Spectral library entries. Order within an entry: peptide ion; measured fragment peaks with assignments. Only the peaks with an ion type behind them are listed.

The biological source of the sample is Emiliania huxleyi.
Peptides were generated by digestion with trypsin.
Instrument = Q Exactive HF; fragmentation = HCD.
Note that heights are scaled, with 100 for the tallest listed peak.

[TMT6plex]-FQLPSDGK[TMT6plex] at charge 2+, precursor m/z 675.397
120.081 (6) "imm F"
230.170 (100) "tag ion"
349.244 (20) "a1"
376.276 (10) "y1"
377.239 (48) "b1"
433.298 (85) "y2"
477.303 (15) "a2"
505.298 (71) "b2"
548.324 (4) "y3"
590.387 (17) "a3"
618.382 (21) "b3"
635.357 (5) "y4"
714.398 (2) "y5-H2O"
732.409 (28) "y5"
845.495 (5) "y6"
917.494 (12) "b6"
956.526 (4) "y7-NH3"
Conf.: 99%

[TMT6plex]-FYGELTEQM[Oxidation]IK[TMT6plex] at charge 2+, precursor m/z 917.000
120.081 (4) "imm F"
136.076 (3) "imm Y"
230.170 (100) "tag ion"
349.244 (18) "a1"
376.276 (28) "y1"
377.239 (24) "b1"
489.360 (9) "y2"
512.308 (6) "a2"
540.302 (8) "b2"
572.397 (10) "y3-CH4SO"
597.324 (7) "b3"
698.372 (4) "a4"
700.455 (3) "y4-CH4SO"
726.366 (13) "b4"
829.499 (2) "y5-CH4SO"
839.451 (7) "b5"
884.998 (11) "precursor-CH4SO(2+)"
930.547 (4) "y6-CH4SO"
940.499 (4) "b6"
1043.631 (2) "y7-CH4SO"
1069.542 (5) "b7"
1197.599 (2) "b8"
Conf.: 99%

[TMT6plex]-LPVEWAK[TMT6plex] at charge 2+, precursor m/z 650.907
230.170 (100) "tag ion"
315.260 (25) "a1"
326.171 (5) "PVE internal"
343.255 (22) "b1"
376.276 (17) "y1"
447.313 (12) "y2"
539.376 (1) "b3"
633.393 (9) "y3"
668.418 (3) "b4"
744.424 (1) "y4-H2O"
762.436 (3) "y4"
958.557 (12) "y6"
Conf.: 99%